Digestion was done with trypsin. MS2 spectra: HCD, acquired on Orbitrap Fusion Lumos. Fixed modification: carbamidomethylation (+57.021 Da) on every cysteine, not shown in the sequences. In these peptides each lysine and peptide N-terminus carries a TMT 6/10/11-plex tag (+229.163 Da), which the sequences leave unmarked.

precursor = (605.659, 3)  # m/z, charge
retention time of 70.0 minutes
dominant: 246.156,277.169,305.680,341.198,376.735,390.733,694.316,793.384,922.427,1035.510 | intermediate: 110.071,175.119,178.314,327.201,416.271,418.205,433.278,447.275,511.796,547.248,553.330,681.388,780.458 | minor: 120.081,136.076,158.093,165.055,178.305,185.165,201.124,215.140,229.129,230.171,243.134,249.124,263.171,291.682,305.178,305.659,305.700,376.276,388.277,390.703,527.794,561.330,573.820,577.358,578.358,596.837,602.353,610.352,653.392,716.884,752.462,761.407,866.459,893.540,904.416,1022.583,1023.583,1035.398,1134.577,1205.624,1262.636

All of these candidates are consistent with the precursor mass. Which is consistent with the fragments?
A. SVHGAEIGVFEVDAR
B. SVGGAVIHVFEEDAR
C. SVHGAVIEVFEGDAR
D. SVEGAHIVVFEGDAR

SVHGAVIEVFEGDAR (C).

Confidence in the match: 99%
Fragment annotation: 110.071 Imm-H, 120.081 Imm-F, 158.093 y1-17, 175.119 y1, 215.140 int. IE-28, 229.129 y2-17, 230.171 tag ion, 243.134 int. IE, 246.156 y2, 277.169 b3(2+), 305.680 b4(2+), 341.198 b5(2+), 388.277 a2, 390.733 b6(2+), 416.271 b2, 418.205 y4, 447.275 b7(2+), 511.796 b8(2+), 547.248 y5, 553.330 b3, 561.330 b9(2+), 610.352 b4, 653.392 a5, 681.388 b5, 694.316 y6, 752.462 a6, 780.458 b6, 793.384 y7, 893.540 b7, 904.416 y8-18, 922.427 y8, 1022.583 b8, 1023.583 b8 iso1, 1035.510 y9, 1134.577 y10, 1205.624 y11, 1262.636 y12